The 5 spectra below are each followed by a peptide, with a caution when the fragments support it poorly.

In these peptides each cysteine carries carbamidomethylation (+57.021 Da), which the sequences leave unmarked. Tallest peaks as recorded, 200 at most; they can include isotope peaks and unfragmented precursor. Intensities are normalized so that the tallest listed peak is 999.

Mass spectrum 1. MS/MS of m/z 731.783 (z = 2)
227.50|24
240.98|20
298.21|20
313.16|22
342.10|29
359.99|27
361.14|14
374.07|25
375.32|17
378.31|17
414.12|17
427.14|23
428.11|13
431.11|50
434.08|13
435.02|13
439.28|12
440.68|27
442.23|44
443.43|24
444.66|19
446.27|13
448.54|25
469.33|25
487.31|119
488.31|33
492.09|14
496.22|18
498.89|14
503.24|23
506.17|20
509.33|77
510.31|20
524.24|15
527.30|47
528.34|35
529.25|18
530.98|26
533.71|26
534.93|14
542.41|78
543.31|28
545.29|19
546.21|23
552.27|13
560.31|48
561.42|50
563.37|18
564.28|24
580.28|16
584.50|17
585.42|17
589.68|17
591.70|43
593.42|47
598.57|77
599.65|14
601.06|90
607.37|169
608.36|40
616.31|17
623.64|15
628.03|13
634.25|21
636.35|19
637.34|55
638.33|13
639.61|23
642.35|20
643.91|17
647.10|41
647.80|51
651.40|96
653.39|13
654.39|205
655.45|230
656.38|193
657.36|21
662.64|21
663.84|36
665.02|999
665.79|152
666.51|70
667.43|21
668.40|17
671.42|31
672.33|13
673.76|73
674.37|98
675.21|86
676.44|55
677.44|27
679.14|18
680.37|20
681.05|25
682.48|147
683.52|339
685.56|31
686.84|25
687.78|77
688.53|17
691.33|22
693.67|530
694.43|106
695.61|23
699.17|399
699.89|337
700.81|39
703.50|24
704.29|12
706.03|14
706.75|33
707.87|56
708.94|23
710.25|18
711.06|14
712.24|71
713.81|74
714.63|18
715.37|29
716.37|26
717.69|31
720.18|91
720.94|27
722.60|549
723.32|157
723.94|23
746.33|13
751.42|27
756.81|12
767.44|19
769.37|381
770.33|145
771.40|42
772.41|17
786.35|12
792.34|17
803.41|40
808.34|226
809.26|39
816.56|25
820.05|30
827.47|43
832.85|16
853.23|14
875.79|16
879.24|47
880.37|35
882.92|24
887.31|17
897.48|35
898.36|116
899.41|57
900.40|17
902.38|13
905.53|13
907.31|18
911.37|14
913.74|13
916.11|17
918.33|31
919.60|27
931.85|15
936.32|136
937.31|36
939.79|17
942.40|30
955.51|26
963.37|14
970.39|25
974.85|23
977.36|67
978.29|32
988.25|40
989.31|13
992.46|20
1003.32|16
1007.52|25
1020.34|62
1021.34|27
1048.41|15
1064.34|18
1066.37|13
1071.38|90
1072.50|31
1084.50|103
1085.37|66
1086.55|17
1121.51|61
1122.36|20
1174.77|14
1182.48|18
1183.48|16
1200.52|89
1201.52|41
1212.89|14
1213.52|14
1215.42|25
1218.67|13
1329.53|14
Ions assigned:
503.24  y4-H2O
509.33  b6-H2O
527.30  b6
601.06  b13^2
637.34  b8-H2O
655.45  b8
722.60  p-H2O^2
751.42  y6
808.34  y7
809.26  y7 13C
827.47  b10
918.33  y9-H2O
936.32  y9
937.31  y9 13C
942.40  b11
1071.38  b12
1072.50  b12 13C
1121.51  y12
1122.36  y12 13C
1200.52  b13
1201.52  b13 13C
Proposed sequence: [+27.9949]-KGQGGAGAGDDEEED
Chance of being right: 85%
Mods: formylation on the N-terminus | Theoretical neutral mass: 1461.5492 Da | Bonds covered: 8 of 14

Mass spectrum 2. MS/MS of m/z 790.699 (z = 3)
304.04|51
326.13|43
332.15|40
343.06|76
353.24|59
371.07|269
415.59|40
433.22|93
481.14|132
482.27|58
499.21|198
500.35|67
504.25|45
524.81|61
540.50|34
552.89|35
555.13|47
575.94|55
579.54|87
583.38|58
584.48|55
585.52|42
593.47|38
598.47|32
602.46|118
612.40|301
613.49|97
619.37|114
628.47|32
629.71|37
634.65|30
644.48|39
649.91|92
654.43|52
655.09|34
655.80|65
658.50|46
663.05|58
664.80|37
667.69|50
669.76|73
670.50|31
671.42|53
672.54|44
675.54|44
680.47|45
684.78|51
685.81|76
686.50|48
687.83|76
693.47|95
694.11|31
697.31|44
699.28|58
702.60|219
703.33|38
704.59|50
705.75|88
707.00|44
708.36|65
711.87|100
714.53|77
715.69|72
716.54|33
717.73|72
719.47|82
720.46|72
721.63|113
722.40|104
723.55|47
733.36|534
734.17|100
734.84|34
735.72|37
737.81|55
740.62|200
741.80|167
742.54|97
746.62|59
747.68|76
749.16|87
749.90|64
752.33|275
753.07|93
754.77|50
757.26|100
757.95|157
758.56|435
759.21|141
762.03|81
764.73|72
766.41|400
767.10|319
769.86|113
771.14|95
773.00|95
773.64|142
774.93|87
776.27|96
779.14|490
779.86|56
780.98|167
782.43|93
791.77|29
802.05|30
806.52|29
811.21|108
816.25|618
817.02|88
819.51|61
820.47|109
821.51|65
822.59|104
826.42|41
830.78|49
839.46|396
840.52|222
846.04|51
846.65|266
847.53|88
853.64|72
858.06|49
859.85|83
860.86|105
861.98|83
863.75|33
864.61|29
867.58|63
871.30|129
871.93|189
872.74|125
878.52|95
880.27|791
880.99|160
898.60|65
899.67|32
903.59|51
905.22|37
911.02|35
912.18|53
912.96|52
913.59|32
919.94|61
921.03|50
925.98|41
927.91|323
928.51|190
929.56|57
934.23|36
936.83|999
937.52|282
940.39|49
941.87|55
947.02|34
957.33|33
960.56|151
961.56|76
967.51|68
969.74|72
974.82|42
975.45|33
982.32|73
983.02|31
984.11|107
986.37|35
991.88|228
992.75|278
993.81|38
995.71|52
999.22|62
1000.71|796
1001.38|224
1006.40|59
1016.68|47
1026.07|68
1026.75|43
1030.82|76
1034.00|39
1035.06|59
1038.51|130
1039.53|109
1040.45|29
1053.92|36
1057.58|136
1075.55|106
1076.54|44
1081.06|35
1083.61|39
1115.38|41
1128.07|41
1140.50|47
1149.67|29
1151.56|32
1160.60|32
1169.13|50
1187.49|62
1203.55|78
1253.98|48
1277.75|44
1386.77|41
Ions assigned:
371.07  b3
433.22  y3
499.21  b4
500.35  b4 13C
504.25  y4
602.46  y10^2
612.40  b5
613.49  b5 13C
619.37  y5
702.60  y12^2
733.36  y6
734.17  y6 13C
766.41  y13^2
816.25  y14^2
839.46  b7
840.52  b7 13C
880.27  y15^2
936.83  y16^2
960.56  y8
961.56  y8 13C
967.51  b8
1000.71  y17^2
1038.51  b9
1039.53  b9 13C
1075.55  y9
1076.54  y9 13C
1203.55  y10
Proposed sequence: [+27.9949]-NDLQLQVQAEQDNLNDAEER
Chance of being right: 85%
Mods: formylation on the N-terminus | Theoretical neutral mass: 2369.0731 Da | Bonds covered: 14 of 19

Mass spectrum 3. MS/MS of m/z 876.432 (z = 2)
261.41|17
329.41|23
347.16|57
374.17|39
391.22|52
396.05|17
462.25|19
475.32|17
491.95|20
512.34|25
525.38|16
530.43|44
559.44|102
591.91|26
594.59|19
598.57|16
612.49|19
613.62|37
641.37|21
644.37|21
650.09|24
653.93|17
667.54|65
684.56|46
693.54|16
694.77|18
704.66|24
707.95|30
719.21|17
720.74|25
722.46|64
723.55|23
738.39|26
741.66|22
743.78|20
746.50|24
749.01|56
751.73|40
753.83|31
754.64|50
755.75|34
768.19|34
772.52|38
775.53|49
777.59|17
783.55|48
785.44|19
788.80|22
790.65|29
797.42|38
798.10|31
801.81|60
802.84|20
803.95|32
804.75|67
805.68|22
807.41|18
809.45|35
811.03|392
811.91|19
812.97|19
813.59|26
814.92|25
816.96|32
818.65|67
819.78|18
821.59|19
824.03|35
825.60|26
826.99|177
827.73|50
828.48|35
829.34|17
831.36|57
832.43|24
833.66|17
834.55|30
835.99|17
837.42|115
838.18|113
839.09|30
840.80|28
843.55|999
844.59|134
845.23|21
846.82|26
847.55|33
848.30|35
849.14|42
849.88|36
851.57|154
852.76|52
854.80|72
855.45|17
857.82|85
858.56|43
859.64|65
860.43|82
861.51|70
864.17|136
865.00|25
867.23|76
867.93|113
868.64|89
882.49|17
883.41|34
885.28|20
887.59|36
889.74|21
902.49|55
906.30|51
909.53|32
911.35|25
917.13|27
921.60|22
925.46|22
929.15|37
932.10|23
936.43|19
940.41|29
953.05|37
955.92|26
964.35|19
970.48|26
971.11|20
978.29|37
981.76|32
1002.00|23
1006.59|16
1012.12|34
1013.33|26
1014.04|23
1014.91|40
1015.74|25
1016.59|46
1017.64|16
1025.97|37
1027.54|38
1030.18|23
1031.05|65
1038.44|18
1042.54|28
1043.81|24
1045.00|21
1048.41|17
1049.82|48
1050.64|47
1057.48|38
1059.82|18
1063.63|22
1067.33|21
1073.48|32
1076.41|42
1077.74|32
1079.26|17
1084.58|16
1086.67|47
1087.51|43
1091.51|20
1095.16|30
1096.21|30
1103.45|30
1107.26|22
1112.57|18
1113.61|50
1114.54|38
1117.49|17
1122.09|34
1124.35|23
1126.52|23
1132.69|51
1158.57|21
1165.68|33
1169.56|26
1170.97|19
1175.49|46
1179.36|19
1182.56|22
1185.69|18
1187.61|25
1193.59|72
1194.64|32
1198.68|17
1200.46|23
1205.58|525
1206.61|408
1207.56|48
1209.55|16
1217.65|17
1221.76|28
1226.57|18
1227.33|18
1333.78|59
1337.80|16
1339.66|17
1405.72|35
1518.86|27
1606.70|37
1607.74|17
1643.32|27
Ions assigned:
347.16  y3
391.22  a3
530.43  b4-NH3
559.44  y5
644.37  b5
722.46  y6
723.55  y6 13C
772.52  b6
851.57  y7
852.76  y7 13C
1187.61  y10-H2O
1193.59  b9
1194.64  b9 13C
1205.58  y10
1206.61  y10 13C
1333.78  y11
1405.72  b11
1518.86  b12
Proposed sequence: [+27.9949]-LNYKPQEEYPDLSK
Chance of being right: 85%
Mods: formylation on the N-terminus | Theoretical neutral mass: 1750.8414 Da | Bonds covered: 9 of 13

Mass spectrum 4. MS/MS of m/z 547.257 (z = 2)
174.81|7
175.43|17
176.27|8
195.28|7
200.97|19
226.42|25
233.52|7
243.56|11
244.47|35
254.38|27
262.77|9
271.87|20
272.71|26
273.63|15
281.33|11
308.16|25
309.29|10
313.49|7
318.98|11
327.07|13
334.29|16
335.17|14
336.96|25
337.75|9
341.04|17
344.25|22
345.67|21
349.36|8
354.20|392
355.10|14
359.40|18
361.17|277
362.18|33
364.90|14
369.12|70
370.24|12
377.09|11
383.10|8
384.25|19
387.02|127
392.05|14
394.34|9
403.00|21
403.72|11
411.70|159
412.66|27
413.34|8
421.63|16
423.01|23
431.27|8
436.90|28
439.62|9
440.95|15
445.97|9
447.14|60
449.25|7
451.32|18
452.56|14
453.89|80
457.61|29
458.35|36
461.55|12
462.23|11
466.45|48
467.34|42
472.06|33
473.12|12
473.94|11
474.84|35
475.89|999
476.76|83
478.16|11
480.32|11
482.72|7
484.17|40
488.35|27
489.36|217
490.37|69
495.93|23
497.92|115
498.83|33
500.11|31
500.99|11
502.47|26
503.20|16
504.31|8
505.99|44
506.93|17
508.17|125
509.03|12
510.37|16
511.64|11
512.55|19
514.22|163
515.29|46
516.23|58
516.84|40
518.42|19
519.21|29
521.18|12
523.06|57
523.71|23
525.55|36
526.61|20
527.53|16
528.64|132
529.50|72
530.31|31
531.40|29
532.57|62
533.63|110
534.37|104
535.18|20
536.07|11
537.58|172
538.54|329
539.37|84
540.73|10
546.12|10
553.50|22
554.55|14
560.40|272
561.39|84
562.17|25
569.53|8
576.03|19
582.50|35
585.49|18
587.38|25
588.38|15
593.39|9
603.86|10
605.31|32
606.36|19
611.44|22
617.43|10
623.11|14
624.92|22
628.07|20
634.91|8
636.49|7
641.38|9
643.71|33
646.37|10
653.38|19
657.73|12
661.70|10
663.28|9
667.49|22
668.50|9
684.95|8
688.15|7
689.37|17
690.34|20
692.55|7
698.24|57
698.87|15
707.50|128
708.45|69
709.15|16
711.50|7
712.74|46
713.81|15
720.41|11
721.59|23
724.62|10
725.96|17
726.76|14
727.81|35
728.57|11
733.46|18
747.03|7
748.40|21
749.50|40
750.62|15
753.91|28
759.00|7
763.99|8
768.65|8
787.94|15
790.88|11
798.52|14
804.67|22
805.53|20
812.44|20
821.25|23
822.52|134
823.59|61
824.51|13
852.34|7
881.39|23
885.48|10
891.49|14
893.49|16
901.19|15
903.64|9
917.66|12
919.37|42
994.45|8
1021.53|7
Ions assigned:
344.25  y2-NH3
354.20  y5^2
361.17  y2
362.18  y2 13C
369.12  b4-H2O
370.24  b4-H2O 13C
411.70  y6^2
475.89  y8^2
489.36  y3
490.37  y3 13C
516.23  b5-H2O
534.37  b5
535.18  b5 13C
538.54  p-H2O^2
560.40  y4
561.39  y4 13C
605.31  b6
707.50  y5
708.45  y5 13C
822.52  y6
823.59  y6 13C
919.37  b8
Proposed sequence: [+27.9949]-DGADFAKWR
Chance of being right: 85%
Mods: formylation on the N-terminus | Theoretical neutral mass: 1092.4989 Da | Bonds covered: 7 of 8

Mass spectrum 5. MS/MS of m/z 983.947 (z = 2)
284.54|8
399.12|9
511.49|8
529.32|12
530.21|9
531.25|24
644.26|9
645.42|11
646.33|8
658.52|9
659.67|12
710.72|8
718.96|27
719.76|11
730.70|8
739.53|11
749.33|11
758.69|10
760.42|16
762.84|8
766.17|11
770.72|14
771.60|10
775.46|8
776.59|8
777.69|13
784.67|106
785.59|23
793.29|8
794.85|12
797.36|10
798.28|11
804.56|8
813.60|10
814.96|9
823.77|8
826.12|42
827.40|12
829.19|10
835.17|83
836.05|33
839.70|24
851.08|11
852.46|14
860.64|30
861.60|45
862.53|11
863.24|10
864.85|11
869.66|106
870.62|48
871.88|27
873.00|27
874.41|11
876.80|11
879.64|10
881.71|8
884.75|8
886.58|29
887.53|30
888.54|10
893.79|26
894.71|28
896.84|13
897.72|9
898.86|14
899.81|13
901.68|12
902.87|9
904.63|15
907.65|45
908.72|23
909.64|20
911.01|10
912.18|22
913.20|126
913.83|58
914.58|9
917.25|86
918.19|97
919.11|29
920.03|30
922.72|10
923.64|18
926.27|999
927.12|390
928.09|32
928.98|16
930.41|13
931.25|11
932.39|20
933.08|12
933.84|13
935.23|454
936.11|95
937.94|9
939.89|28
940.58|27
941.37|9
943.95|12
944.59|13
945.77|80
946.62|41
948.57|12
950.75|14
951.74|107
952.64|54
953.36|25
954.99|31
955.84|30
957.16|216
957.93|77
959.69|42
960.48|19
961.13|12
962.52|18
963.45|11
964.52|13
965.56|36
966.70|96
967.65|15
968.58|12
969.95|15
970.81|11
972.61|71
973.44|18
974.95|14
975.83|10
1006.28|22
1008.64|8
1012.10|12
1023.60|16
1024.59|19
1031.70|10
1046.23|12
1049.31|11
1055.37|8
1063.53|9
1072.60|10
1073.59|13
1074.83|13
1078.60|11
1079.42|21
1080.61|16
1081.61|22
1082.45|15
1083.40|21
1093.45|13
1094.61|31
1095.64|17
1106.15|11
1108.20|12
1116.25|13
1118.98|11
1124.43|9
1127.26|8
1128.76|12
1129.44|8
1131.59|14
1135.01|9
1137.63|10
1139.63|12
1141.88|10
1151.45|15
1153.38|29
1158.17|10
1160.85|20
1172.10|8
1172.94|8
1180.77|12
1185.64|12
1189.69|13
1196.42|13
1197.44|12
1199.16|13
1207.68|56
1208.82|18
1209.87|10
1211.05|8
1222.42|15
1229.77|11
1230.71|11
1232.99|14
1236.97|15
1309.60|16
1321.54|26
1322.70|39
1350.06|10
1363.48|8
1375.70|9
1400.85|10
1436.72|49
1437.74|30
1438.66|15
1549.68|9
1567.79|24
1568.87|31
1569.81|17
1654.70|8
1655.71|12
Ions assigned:
531.25  y4
784.67  y13^2 or b14^2
826.12  b15-H3PO4^2
869.66  b16-H3PO4^2
886.58  b8
920.03  y16^2
926.27  y8-H2O
927.12  y8-H2O 13C
935.23  p-H3PO4^2
1081.61  y9
1082.45  y9 13C
1094.61  b10
1095.64  b10 13C
1207.68  b11
1208.82  b11 13C
1321.54  b12
1436.72  b13
1437.74  b13 13C
Proposed sequence: KAISEELDHALNDMT[+79.9663]SI
Chance of being right: 50%
Could also be: KAISEELDHALNDMTS[+79.9663]I, probability 45%

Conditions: Origin (species): Mus musculus. Protease for the digest: trypsin. Fragmented using CID. Low-resolution MS/MS; allow 0.5 m/z on fragment masses.